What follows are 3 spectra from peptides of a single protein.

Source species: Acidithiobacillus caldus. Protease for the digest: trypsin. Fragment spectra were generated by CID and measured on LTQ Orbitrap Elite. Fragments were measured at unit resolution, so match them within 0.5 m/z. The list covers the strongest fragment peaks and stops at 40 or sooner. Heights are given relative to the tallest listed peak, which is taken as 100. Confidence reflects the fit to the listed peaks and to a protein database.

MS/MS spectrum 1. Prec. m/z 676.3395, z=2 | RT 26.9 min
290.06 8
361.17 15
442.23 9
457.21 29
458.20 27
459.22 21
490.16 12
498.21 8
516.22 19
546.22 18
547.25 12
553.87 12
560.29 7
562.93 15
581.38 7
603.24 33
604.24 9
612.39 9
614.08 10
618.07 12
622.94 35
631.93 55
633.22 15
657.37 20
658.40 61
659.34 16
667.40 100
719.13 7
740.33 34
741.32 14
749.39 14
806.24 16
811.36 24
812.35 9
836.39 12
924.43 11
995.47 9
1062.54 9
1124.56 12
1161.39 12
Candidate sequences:
1. VQEALAHSPEDR (prob. 99%)
Fragment assignments:
290.06 8 y2+
361.17 15 ?
442.23 9 ?
457.21 29 ?
458.20 27 ?
459.22 21 ?
490.16 12 ?
498.21 8 y4-H2O+ or y9++
516.22 19 y4+
546.22 18 ?
547.25 12 ?
553.87 12 y10-H2O++
560.29 7 ?
562.93 15 y10++
581.38 7 ?
603.24 33 y5+
604.24 9 y5+ isotope
612.39 9 b6+
614.08 10 ?
618.07 12 ?
622.94 35 ?
631.93 55 ?
633.22 15 ?
657.37 20 ?
658.40 61 ?
659.34 16 ?
667.40 100 prec-H2O++
719.13 7 ?
740.33 34 y6+
741.32 14 y6+ isotope
749.39 14 b7+
806.24 16 ?
811.36 24 y7+
812.35 9 y7+ isotope
836.39 12 b8+
924.43 11 y8+
995.47 9 y9+
1062.54 9 b10+
1124.56 12 y10+
1161.39 12 ?

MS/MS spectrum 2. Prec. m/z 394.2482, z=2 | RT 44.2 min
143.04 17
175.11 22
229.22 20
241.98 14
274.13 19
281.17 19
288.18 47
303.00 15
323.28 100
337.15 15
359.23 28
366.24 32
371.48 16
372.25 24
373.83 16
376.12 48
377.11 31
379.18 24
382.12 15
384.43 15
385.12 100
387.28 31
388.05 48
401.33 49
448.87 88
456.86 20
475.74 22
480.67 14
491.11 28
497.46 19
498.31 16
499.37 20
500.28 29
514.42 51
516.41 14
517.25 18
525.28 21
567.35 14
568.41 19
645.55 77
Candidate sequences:
1. AAMLLIR (prob. 99%)
Fragment assignments:
143.04 17 b2+
175.11 22 y1+
229.22 20 ?
241.98 14 ?
274.13 19 b3+
281.17 19 ?
288.18 47 y2+
303.00 15 ?
323.28 100 y5++
337.15 15 ?
359.23 28 ?
366.24 32 ?
371.48 16 ?
372.25 24 ?
373.83 16 ?
376.12 48 ?
377.11 31 ?
379.18 24 ?
382.12 15 ?
384.43 15 ?
385.12 100 prec-H2O++
387.28 31 b4+
388.05 48 ?
401.33 49 y3+
448.87 88 ?
456.86 20 ?
475.74 22 ?
480.67 14 ?
491.11 28 ?
497.46 19 ?
498.31 16 ?
499.37 20 ?
500.28 29 b5+
514.42 51 y4+
516.41 14 ?
517.25 18 ?
525.28 21 ?
567.35 14 ?
568.41 19 ?
645.55 77 y5+

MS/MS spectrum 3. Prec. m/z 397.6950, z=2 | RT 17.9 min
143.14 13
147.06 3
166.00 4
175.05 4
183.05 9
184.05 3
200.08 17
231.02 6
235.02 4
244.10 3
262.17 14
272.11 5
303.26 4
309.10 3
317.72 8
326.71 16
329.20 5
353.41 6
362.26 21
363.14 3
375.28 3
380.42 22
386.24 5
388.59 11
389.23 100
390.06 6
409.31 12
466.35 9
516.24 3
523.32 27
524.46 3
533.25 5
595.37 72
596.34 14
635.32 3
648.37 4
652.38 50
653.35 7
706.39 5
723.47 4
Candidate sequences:
1. AAENFSR (prob. 99%)
Fragment assignments:
143.14 13 b2+
147.06 3 ?
166.00 4 ?
175.05 4 y1+
183.05 9 ?
184.05 3 ?
200.08 17 ?
231.02 6 ?
235.02 4 ?
244.10 3 ?
262.17 14 y2+
272.11 5 b3+
303.26 4 ?
309.10 3 ?
317.72 8 ?
326.71 16 y5++
329.20 5 ?
353.41 6 ?
362.26 21 y6++
363.14 3 ?
375.28 3 ?
380.42 22 ?
386.24 5 b4+
388.59 11 prec-H2O++
389.23 100 ?
390.06 6 ?
409.31 12 y3+
466.35 9 ?
516.24 3 b5-NH3+
523.32 27 y4+
524.46 3 y4+ isotope
533.25 5 b5+
595.37 72 ?
596.34 14 ?
635.32 3 y5-NH3+
648.37 4 ?
652.38 50 y5+
653.35 7 y5+ isotope
706.39 5 y6-NH3+
723.47 4 y6+

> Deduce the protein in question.
Uncharacterized protein (BAE27_11745, A0A1E7YKJ9).

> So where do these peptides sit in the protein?
AAENFSR (236-242), AAMLLIR (243-249), VQEALAHSPEDR (274-285).

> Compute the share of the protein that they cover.
9%, that is 26 of 293 residues.